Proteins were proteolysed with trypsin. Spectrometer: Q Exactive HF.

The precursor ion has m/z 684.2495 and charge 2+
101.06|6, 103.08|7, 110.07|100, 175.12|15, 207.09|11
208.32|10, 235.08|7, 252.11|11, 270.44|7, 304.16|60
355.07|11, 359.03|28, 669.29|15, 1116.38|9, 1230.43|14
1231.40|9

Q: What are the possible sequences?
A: HNDC(+57.02)GDYSDER - firm

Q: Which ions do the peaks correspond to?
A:
- 110.07: imm. H
- 175.12: y1
- 235.08: b2-NH3
- 252.11: b2
- 304.16: y2
- 669.29: y5
- 1116.38: y9
- 1230.43: y10

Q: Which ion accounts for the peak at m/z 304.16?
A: It is y2 at m/z 304.16: the last 2 residues (ER), charge 1+.